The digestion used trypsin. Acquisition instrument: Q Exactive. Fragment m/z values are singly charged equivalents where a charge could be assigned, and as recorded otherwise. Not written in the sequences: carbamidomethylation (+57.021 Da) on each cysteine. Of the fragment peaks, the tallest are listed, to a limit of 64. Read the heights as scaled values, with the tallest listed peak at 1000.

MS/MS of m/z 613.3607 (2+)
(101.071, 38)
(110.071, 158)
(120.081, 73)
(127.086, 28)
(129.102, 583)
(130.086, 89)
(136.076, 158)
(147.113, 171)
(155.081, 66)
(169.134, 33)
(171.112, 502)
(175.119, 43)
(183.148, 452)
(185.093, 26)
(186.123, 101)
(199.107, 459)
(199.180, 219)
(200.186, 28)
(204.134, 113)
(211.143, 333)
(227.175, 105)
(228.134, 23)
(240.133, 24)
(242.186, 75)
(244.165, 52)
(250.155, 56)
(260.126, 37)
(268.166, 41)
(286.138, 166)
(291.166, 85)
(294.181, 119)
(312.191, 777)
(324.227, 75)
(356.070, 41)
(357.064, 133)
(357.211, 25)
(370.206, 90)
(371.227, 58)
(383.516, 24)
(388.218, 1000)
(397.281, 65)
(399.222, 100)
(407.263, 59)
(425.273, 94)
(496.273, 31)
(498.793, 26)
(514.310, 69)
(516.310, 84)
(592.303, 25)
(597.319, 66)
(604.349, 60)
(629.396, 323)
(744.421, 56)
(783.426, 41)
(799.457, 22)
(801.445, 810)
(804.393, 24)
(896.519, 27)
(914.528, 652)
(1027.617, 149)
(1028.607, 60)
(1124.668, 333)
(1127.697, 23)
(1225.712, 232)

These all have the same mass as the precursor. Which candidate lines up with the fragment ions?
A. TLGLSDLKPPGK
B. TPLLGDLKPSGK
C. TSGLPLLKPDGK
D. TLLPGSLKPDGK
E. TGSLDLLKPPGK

B = TPLLGDLKPSGK.

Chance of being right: 99%
Marked peaks: 129.102 [y1-H2O], 130.086 [y1-NH3], 147.113 [y1], 171.112 [a2], 183.148 [PL-CO internal], 185.093 [PS internal], 186.123 [y2-H2O], 199.107 [b2], 199.180 [LL-CO internal], 200.186 [LL-CO internal iso1], 204.134 [y2], 211.143 [PL internal], 227.175 [LL internal], 242.186 [LK internal], 286.138 [LGD internal], 291.166 [y3], 294.181 [b3-H2O], 312.191 [b3], 324.227 [PLL internal], 357.211 [DLK internal], 370.206 [y4-H2O], 388.218 [y4], 397.281 [a4], 399.222 [LLGD internal], 407.263 [b4-H2O], 425.273 [b4], 496.273 [PLLGD internal], 514.310 [y10++], 516.310 [y5], 597.319 [b6], 604.349 [prec-H2O++], 629.396 [y6], 744.421 [y7], 783.426 [y8-H2O], 801.445 [y8], 896.519 [y9-H2O], 914.528 [y9], 1027.617 [y10], 1124.668 [y11], 1225.712 [prec]